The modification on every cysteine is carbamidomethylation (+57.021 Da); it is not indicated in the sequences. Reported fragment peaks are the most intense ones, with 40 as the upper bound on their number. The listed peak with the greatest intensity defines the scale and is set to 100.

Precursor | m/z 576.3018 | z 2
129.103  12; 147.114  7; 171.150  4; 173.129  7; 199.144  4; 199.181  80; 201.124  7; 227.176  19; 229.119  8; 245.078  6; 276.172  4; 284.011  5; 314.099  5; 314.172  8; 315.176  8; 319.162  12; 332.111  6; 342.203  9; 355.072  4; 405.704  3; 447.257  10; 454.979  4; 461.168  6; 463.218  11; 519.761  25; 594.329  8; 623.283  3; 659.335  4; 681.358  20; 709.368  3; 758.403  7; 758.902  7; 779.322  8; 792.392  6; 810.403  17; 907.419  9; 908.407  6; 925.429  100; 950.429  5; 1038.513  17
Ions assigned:
| m/z | ion |
|---|---|
| 129.103 | y1-H2O |
| 147.114 | y1 |
| 199.181 | a2 |
| 201.124 | internal-LD-CO |
| 227.176 | b2 |
| 229.119 | internal-LD |
| 245.078 | internal-DE |
| 276.172 | internal-FK |
| 314.099 | internal-DES-H2O |
| 319.162 | y3 |
| 332.111 | internal-DES |
| 342.203 | b3 |
| 405.704 | y7++ |
| 447.257 | y4 |
| 463.218 | y8++ |
| 519.761 | y9++ |
| 594.329 | y5 |
| 681.358 | y6 |
| 792.392 | y7-H2O |
| 810.403 | y7 |
| 907.419 | y8-H2O |
| 908.407 | y8-NH3 |
| 925.429 | y8 |
| 1038.513 | y9 |
Top candidate: LLDESFKGDK [very strong]
Mods: none; Calculated monoisotopic mass: 1150.5870 Da; Mass error: +1.8 ppm; Backbone bonds with an ion: 8 of 9; Protein's organism: Homo sapiens; Precursor neutral mass: 1150.589 Da; Order not shown by the fragments: G8-D9

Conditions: Material from Homo sapiens was analysed. The method of fragmentation was HCD.